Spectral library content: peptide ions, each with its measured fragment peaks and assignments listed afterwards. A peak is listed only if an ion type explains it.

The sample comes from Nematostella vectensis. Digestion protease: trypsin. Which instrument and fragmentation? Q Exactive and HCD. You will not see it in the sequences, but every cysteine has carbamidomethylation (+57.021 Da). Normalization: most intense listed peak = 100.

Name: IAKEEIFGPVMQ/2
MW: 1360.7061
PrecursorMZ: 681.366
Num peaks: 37
101.072 5 immonium Q
104.053 19 immonium M
120.081 12 immonium F
130.050 49 y1-NH3
147.077 100 y1
155.082 6 GP internal
157.134 8 a2
169.134 12 PV-CO internal
185.129 5 b2
197.129 6 PV internal
200.139 4 AK internal
254.150 10 GPV internal
261.092 8 y2-NH3
278.118 86 y2
313.223 2 b3
328.170 5 PVM internal
372.178 5 EEI internal
385.190 9 GPVM internal
401.220 6 FGPV internal
424.255 5 b4-H2O
442.268 6 b4
474.239 14 y4
493.274 2 b9 2+
493.776 2 b9 2+ 13C
500.273 5 KEEI internal
531.260 18 y5
543.316 2 a5
553.298 2 b5-H2O
571.309 13 b5
656.400 2 a6
678.331 7 y6
684.395 14 b6
803.473 3 a7
813.450 2 b7-H2O
831.463 12 b7
888.486 22 b8
1084.606 23 b10
Confidence in the match: 0.99